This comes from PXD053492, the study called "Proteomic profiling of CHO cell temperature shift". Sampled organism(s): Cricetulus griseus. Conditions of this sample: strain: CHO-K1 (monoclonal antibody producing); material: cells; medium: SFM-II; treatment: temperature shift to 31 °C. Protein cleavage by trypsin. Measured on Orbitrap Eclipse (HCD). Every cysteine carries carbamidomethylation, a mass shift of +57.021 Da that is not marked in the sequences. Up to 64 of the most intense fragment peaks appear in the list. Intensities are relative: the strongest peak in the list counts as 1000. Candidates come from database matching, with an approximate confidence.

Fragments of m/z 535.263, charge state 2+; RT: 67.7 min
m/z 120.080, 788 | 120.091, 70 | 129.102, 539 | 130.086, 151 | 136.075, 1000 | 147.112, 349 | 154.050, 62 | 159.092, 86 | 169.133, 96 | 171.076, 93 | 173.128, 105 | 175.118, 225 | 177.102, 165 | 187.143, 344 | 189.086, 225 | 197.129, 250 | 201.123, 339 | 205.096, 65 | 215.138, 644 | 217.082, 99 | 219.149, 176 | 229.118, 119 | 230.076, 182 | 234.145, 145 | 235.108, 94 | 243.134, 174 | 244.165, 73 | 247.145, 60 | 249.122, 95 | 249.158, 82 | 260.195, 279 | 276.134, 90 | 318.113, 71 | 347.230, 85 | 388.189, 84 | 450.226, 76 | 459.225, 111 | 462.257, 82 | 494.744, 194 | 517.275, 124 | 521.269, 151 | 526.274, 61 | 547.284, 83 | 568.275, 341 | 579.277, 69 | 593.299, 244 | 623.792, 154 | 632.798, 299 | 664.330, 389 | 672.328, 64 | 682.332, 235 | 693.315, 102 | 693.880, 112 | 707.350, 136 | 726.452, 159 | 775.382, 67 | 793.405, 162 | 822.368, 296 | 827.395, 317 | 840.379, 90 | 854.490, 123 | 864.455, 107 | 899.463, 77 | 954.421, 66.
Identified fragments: 147.11 y1, 234.15 y2, 347.23 y3, 462.26 y4, 593.30 y5, 664.33 y6, 827.40 y7, 243.13 b2, 129.10 y1-H2O, 130.09 y1-NH3, 388.19 b3-H2O, 459.23 b4-H2O, 215.14 a2, 318.11 internal AMD, 136.08 imm(Y)
Candidate: ELYAMDISK [secure, 99%]
PTMs: none | Chemical formula: C47H76N10O16S | Backbone bonds with an ion: 7 of 8 | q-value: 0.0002 | Observed mass: 1068.511 Da | Residues whose order the peaks leave open: E1-L2